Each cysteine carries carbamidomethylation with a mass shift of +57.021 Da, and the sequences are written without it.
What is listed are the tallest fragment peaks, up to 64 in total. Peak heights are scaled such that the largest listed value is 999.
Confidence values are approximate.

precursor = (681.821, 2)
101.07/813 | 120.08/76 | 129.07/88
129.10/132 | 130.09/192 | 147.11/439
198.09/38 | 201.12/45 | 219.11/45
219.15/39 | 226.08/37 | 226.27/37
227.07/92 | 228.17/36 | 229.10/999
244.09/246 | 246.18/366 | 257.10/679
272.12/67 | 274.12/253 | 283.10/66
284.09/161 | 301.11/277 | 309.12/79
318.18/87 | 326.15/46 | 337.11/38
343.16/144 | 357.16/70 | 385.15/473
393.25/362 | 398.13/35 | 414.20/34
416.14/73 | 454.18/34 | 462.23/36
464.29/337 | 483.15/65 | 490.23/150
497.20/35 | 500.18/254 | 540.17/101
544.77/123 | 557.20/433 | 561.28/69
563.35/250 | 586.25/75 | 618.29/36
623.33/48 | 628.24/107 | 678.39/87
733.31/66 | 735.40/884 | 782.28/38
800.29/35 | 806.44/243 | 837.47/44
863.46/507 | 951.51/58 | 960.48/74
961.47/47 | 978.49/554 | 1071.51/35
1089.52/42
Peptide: CLQ[-17.0265]DGAGDVAFVK, leaning, 75%; or anything else, doubtful, 25%
Observed mass: 1361.627 Da
Assigned peaks:
- internal-GA-CO, 101.07
- F immonium, 120.08
- internal-GA, 129.07
- y1-H2O, 129.10
- y1-NH3, 130.09
- y1, 147.11
- internal-AF, 219.11
- internal-Q[-17.0265]D, 227.07
- y2-H2O, 228.17
- internal-DGA, 244.09
- y2, 246.18
- internal-GDV, 272.12
- b2, 274.12
- internal-Q[-17.0265]DG, 284.09
- internal-DGAG, 301.11
- internal-VAF, 318.18
- internal-AGDV, 343.16
- a3, 357.16
- b3, 385.15
- y3, 393.25
- y4, 464.29
- b4-NH3, 483.15
- b4, 500.18
- b5-NH3, 540.17
- b5, 557.20
- y5, 563.35
- b6, 628.24
- y6, 678.39
- y7, 735.40
- b8-H2O, 782.28
- b8, 800.29
- y8, 806.44
- y9, 863.46
- y10-H2O, 960.48
- y10, 978.49
- y11-H2O, 1071.51
- y11, 1089.52

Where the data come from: Protein digestion was performed with trypsin. Data were collected on Orbitrap Exploris 480.